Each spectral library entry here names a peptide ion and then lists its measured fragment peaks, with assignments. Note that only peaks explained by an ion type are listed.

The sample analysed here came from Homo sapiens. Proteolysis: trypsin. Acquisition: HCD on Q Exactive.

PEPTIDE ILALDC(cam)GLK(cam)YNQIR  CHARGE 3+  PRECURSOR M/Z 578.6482
(199.18 100) "a(2)"
(754.38 55) "y(12)++"
(693.36 50) "y(5)"
(878.48 44) "y(6)"
(227.17 43) "b(2)"
(604.81 42) "y(9)++"
(662.32 40) "y(10)++"
(1048.58 32) "y(8)"
(157.13 29) "internal-LA-CO"
(175.12 26) "y(1)"
(530.30 22) "y(4)"
(718.86 21) "y(11)++"
(185.13 19) "internal-LA"
(1323.64 17) "y(10)"
(1208.61 16) "y(9)"
(810.92 12) "y(13)++"
(333.08 11) "internal-DC(cam)G"
(991.57 9) "y(7)"
(288.20 9) "y(2)"
(596.30 9) "y(9)-NH3++"
(298.21 9) "b(3)"
(300.15 9) "internal-ALD"
(524.80 8) "y(8)++"
(416.26 6) "y(3)"
(331.14 6) "internal-C(cam)GL"
Certainty: very likely, 90%

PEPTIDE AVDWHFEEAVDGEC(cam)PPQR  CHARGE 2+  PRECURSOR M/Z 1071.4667
(1533.65 100) "y(13)"
(843.37 100) "y(7)"
(1386.59 68) "y(12)"
(497.28 58) "y(4)"
(609.27 56) "b(5)"
(581.28 54) "a(5)"
(958.40 50) "y(8)"
(1128.50 48) "y(10)"
(1257.55 42) "y(11)"
(835.86 39) "y(14)++"
(756.34 36) "b(6)"
(1057.47 32) "y(9)"
(657.31 31) "y(5)"
(1014.42 27) "b(8)"
(324.14 27) "internal-WH"
(159.09 27) "immonium W"
(885.38 23) "b(7)"
(286.14 22) "b(3)"
(1670.73 22) "y(14)"
(1085.46 21) "b(9)"
(285.13 20) "internal-HF"
(928.90 17) "y(15)++"
(480.26 17) "y(4)-NH3"
(1299.56 17) "b(11)"
(728.35 15) "a(6)"
(439.17 14) "internal-DWH"
(1184.53 14) "b(10)"
(1062.45 13) "precursor-H2O++"
(986.42 12) "y(16)++"
(444.22 11) "a(4)"
(175.12 11) "y(1)"
(472.21 10) "b(4)"
(920.39 9) "b(16)++"
(1368.57 8) "y(12)-H2O"
(1485.62 7) "b(13)"
Certainty: near certain, 99%